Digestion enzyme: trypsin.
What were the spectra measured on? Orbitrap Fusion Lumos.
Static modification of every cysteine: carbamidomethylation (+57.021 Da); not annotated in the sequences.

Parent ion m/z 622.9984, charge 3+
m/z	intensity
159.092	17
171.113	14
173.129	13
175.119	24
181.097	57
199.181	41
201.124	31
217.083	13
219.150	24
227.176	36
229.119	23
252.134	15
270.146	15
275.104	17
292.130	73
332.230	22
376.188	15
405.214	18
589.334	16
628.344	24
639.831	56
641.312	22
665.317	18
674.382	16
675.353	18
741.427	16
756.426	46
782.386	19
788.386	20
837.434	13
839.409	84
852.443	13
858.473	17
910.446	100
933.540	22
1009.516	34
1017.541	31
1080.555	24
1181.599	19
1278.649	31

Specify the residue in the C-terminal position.
Lysine (K)

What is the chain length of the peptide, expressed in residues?
A total of 18 residues.

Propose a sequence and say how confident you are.
YQILAPTAVAGGFMDGKK
Confidence in the match: secure, 99%
Lower-ranked matches: nothing close

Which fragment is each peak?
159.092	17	?
171.113	14	internal AV
173.129	13	?
175.119	24	?
181.097	57	?
199.181	41	internal IL-CO
201.124	31	?
217.083	13	?
219.150	24	?
227.176	36	internal IL
229.119	23	?
252.134	15	internal APT-H2O
270.146	15	internal APT
275.104	17	b2-NH3
292.130	73	b2
332.230	22	y3
376.188	15	?
405.214	18	b3
589.334	16	b5
628.344	24	?
639.831	56	y13^2+
641.312	22	?
665.317	18	?
674.382	16	?
675.353	18	y14^2+
741.427	16	?
756.426	46	?
782.386	19	y7
788.386	20	?
837.434	13	?
839.409	84	y8
852.443	13	?
858.473	17	b8
910.446	100	y9
933.540	22	?
1009.516	34	y10
1017.541	31	?
1080.555	24	y11
1181.599	19	y12
1278.649	31	y13